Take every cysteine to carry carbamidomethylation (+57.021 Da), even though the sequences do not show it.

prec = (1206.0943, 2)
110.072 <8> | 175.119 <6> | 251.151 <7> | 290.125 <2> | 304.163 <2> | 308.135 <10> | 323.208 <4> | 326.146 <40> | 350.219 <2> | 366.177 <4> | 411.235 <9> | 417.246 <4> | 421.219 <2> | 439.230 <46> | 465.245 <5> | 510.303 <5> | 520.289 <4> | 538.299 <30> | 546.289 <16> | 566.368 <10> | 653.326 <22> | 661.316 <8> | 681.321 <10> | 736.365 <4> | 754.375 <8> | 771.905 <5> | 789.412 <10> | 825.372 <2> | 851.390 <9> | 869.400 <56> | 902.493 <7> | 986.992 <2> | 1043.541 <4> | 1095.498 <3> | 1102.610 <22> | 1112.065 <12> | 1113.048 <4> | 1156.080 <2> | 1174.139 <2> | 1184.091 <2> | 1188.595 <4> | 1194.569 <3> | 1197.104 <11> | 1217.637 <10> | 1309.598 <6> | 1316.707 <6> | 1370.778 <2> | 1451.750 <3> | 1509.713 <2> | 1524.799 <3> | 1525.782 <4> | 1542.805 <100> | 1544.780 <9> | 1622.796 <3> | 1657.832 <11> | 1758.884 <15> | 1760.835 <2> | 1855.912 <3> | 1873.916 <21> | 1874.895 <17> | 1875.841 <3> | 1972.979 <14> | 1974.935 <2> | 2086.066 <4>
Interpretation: TSHLVDTDPEVDSIIKDEIER
Confidence: probable, 90%
Could also be: none
PTMs: none
Molecular formula: C102H167N27O40
Error: -5.1 ppm
Matched intensity: 87%
Bonds covered: 17 of 20
Precursor neutral mass: 2410.174 Da
Residues the ladder does not order: T1-S2, P9-E10, S13-I14
Peak labels:
110.07  imm. H
175.12  y1
251.15  int. HL
304.16  y2
308.14  b3-H2O
326.15  b3
350.22  int. HLV
411.24  a4
417.25  y3
421.22  b4-H2O
439.23  b4
465.25  int. HLVD
510.30  a5
520.29  b5-H2O
538.30  b5
546.29  y4
653.33  b6
661.32  y5
736.37  b7-H2O
754.38  b7
771.91  y13 2+
789.41  y6
851.39  b8-H2O
869.40  b8
902.49  y7
986.99  y17 2+
1043.54  y18 2+
1095.50  b10
1102.61  y9
1112.07  y19 2+
1194.57  b11
1197.10  precursor-H2O 2+
1217.64  y10
1309.60  b12
1316.71  y11
1509.71  b14
1524.80  y13-H2O
1525.78  y13-NH3
1542.81  y13
1622.80  b15
1657.83  y14
1758.88  y15
1855.91  y16-H2O
1873.92  y16
1972.98  y17
2086.07  y18

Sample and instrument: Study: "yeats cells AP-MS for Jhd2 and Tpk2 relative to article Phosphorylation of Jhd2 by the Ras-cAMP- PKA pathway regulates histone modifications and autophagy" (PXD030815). Species sampled: Saccharomyces cerevisiae. Conditions of this sample: material: affinity-purified protein complexes from cell lysate; medium: YPD rich medium; time: grown to OD600 1.0; extract: anti-FLAG or IgG bead affinity purification, on-bead trypsin digest. Peptides were generated by digestion with trypsin. Spectra were acquired by HCD fragmentation; the instrument was Q Exactive HF.